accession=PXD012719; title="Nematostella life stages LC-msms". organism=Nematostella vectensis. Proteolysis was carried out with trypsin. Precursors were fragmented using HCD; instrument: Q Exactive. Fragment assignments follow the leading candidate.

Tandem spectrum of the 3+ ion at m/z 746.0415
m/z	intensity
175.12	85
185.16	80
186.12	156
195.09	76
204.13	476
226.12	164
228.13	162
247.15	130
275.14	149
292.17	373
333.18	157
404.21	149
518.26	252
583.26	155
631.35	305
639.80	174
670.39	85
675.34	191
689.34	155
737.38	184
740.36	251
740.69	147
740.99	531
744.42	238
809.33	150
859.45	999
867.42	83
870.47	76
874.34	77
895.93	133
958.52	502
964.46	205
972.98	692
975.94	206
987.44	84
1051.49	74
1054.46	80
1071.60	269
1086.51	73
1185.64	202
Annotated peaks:
- 186.12: y2-H2O
- 204.13: y2
- 228.13: internal NL
- 275.14: b2-NH3
- 292.17: b2
- 333.18: y3
- 404.21: y4
- 518.26: y5
- 583.26: b10^2
- 631.35: y6
- 639.80: b11^2
- 689.34: b12^2
- 740.36: precursor-NH3^3
- 744.42: y7
- 809.33: b7
- 859.45: y8
- 958.52: y9
- 964.46: y18-NH3^2
- 972.98: y18^2
- 1051.49: b9
- 1071.60: y10
- 1185.64: y11
Putative peptide: YKGSEEDNKNLVDILNAEGK, 99%
Formula: C95H154N26O36
Share of listed intensity explained: 72%
Bond coverage: 12 of 19
From protein: Aromatic-L-amino-acid decarboxylase (NEMVEDRAFT_v1g204120, A7RYR9)
Protein positions: 416-435
Organism: Nematostella vectensis
Observed mass: 2235.103 Da